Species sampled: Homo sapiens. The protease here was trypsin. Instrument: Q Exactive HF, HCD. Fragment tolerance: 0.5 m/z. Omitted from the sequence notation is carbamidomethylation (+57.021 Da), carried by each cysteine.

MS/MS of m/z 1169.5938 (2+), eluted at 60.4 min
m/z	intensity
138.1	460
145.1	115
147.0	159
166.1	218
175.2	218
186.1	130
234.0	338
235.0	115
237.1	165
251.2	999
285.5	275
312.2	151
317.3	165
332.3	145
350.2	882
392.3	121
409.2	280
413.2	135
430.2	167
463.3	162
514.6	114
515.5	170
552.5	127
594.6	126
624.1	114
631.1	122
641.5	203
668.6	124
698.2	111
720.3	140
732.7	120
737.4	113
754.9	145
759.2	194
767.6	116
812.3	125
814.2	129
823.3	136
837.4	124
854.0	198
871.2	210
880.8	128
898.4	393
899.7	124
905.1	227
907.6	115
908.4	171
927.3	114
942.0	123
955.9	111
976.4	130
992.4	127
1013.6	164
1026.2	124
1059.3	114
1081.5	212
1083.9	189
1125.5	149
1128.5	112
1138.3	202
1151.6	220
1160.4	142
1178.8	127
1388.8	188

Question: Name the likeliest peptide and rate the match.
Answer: IHVIEQTEFIDDQTFLPHR (confidence 0.99)

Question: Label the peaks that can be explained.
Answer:
m/z 175.2: y(1)
m/z 251.2: b(2)
m/z 312.2: y(2)
m/z 332.3: b(3)-18
m/z 350.2: b(3)
m/z 392.3: y(3)-17
m/z 409.2: y(3)
m/z 463.3: b(4)
m/z 720.3: b(6)
m/z 898.4: y(7)
m/z 1013.6: y(8)
m/z 1128.5: y(9)
m/z 1388.8: y(11)

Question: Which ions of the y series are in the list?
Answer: y1, y2, y3, y7, y8, y9 and y11.

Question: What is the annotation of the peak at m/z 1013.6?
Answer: The signal at m/z 1013.6 is annotated y(8): the last 8 residues (DQTFLPHR), charge 1+.